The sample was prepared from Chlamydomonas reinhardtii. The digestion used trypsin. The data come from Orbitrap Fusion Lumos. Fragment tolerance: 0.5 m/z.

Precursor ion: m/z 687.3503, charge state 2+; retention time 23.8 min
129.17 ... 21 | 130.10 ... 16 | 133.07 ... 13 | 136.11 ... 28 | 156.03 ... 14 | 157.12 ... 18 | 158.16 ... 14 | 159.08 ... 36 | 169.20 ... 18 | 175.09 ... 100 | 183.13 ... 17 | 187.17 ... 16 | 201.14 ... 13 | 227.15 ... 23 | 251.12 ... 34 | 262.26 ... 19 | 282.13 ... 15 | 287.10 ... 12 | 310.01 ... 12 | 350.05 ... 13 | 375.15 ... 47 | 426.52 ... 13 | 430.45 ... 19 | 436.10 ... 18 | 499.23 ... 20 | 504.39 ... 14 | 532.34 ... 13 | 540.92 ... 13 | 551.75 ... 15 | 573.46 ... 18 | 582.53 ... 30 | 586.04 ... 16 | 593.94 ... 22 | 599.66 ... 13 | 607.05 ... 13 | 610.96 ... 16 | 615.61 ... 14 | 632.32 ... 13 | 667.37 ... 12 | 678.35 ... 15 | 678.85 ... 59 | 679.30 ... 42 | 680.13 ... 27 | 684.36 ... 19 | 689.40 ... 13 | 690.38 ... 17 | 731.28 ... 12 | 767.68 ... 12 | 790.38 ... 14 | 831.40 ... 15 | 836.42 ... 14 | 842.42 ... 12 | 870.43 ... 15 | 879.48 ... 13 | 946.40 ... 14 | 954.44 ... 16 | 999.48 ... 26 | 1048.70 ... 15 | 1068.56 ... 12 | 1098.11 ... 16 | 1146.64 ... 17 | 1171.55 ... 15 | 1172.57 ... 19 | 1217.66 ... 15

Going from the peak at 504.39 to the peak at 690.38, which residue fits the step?
The gap amounts to 185.99; the matching residue is tryptophan (W) at residue mass 186.08.

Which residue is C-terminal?
Arginine [R].

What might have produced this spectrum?
RAAEAANWESLR (firm, 99%)

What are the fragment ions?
{"129.17": "a1", "157.12": "y1-H2O", "159.08": "W immonium", "175.09": "y1", "282.13": "b3-NH3", "375.15": "y3", "499.23": "b5", "504.39": "y4", "667.37": "b7-NH3", "678.35": "precursor-H2O^2", "679.30": "precursor-NH3^2", "684.36": "b7", "690.38": "y5", "842.42": "a8", "870.43": "b8", "946.40": "y8", "999.48": "b9", "1068.56": "b10-H2O", "1146.64": "y10", "1171.55": "a11", "1217.66": "y11"}

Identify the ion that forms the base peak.
m/z 175.09 corresponds to y1, i.e. the last residue (R), charge 1+.

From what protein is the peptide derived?
38 kDa RNA-binding protein (RB38, Q6EMK7), residues 314 to 325.